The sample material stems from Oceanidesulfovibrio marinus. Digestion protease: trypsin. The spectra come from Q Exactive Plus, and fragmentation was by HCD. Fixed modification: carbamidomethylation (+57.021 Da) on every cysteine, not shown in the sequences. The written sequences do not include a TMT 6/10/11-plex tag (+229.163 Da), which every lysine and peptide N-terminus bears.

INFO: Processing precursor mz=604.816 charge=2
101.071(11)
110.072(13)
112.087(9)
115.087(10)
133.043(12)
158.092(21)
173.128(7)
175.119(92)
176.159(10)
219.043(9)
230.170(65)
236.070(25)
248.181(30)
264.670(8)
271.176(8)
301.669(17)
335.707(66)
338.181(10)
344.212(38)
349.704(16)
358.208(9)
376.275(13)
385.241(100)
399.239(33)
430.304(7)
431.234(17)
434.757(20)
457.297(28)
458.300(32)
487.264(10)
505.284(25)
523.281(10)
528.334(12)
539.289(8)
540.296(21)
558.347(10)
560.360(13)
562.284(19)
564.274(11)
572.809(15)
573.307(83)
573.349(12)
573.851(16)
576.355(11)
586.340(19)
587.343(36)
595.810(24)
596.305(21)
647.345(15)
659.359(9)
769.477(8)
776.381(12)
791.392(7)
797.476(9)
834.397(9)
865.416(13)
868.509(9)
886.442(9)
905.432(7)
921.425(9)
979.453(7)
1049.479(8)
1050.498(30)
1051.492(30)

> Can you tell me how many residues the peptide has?
8 residues long.

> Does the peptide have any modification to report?
Yes. Present: dioxidation on W2.

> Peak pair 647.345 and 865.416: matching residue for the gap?
The residue matching the gap of 218.071 is tryptophan (W) with dioxidation, residue mass 218.069.

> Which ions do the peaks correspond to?
y1 +R: 175.119
y6: 647.345
y7 +W[+31.9898]: 865.416
b1 +N: 344.212
b2 +W[+31.9898]: 562.284
b5 +SGQ: 834.397
b6 +S: 921.425
y1-NH3: 158.092
y2-NH3: 271.176
y3-NH3: 358.208
parent-H2O^2: 595.810
parent-NH3^2: 596.305
imm Q: 101.071
imm R-NH3: 112.087
cleaved tag: 230.170

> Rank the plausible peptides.
NW[+31.9898]SGQSLR
Assignment confidence: 90%

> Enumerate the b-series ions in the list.
b1, b2, b5 and b6.

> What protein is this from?
TrkA family potassium uptake protein (DQK91_08465, A0A6P1ZL08), residues 158 to 165.

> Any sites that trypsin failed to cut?
There are none.